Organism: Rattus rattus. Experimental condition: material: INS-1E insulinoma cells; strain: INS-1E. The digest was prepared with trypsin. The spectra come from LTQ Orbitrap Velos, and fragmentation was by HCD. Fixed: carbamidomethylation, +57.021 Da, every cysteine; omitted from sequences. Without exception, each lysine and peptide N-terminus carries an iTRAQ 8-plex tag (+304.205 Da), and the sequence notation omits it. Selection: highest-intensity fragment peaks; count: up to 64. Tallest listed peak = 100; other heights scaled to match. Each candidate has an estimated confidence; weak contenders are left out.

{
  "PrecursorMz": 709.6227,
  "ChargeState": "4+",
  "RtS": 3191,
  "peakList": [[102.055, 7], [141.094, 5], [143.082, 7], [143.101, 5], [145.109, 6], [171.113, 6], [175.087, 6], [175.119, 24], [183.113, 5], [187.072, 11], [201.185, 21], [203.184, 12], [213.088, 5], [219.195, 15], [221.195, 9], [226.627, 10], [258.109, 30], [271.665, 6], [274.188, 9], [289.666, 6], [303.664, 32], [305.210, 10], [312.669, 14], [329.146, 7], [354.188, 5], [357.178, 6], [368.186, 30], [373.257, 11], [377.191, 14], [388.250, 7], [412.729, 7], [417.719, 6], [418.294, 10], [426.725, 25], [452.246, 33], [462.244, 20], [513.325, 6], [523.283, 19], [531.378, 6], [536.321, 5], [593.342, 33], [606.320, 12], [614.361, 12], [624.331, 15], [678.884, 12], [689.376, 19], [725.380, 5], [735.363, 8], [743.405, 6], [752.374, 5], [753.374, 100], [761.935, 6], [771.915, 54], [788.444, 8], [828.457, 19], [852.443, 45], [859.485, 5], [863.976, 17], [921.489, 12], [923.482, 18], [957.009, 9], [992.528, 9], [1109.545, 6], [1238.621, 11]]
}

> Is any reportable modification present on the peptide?
Yes, the peptide bears oxidation on M1 and oxidation on W14.

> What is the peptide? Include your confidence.
* M[Oxidation]ATEVAADALGEEW[Oxidation]KGYVVR: 90%

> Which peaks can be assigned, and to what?
102.06: E immonium; 143.08: internal AA; 171.11: internal VA; 175.12: y1; 187.07: internal AD; 258.11: internal AAD; 274.19: y2; 305.21: intact tag; 329.15: internal AADA; 357.18: internal VAAD; 373.26: y3; 452.25: b1; 513.33: y6^2; 523.28: b2; 536.32: y4; 593.34: y5; 606.32: b3-18; 614.36: y7^2; 624.33: b3; 678.88: y8^2; 689.38: b4-64; 725.38: a4; 735.36: b4-18; 743.41: y9^2; 753.37: b4; 771.92: y10^2; 788.44: b5-64; 828.46: y11^2; 852.44: b5; 859.49: b6-64; 863.98: y12^2; 921.49: y13^2; 923.48: b6; 957.01: y14^2; 992.53: y15^2; 1109.55: b8

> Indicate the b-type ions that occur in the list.
b1, b2, b3, b4, b5, b6 and b8.

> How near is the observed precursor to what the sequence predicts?
From the calculated m/z, 709.6256, an error of -4.1 ppm follows.

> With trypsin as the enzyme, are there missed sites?
Total missed: 1 (after K15).

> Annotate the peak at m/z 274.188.
m/z 274.188: y2, the last 2 residues (VR), charge 1+.